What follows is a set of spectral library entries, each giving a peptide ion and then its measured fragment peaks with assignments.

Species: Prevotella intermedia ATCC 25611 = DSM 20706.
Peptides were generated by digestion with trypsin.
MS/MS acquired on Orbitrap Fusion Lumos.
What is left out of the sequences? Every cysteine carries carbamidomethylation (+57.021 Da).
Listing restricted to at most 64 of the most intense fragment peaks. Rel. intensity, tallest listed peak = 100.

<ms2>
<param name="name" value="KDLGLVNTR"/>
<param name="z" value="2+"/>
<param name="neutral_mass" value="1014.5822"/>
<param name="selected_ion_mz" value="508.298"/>
<MZ>915.354 887.493 870.457 800.333 799.328 783.413 772.467 766.331 749.393 740.438 659.383 602.361 597.337 499.788 499.293 491.236 490.777 489.277 466.229 451.220 425.220 403.204 390.208 364.151 357.212 305.182 303.166 289.163 277.118 276.110 266.186 244.129 242.113 241.094 238.191 234.144 227.103 226.118 223.107 218.126 218.081 217.118 216.135 215.102 209.092 195.087 187.107 178.247 175.119 169.097 159.091 147.112 141.102 136.075 130.086 129.102 128.094 128.070 120.080 116.070 110.071 101.107 86.096 84.080</MZ>
<y>15 63 5 17 8 7 47 6 30 11 48 5 5 8 7 5 5 10 24 7 6 7 10 5 5 8 7 100 13 9 6 17 11 6 18 26 9 8 6 7 10 10 5 7 5 6 10 8 15 6 7 32 5 30 15 93 5 7 10 8 12 11 35 62</y>
<ion>"" "y8" "" "" "" "" "y7" "" "" "" "y6" "y5" "" "precursor-NH3++" "precursor-H2O++" "" "" "y4" "" "" "" "" "y3" "" "b3" "b6-NH3++" "" "" "" "" "" "b2" "" "" "" "" "b2-NH3" "b2-H2O" "" "" "" "" "a2" "" "" "" "" "" "y1" "" "" "" "" "" "" "" "" "" "" "" "" "a1" "imm. L/I" "imm. K-NH3"</ion>
</ms2>
Probability: 99%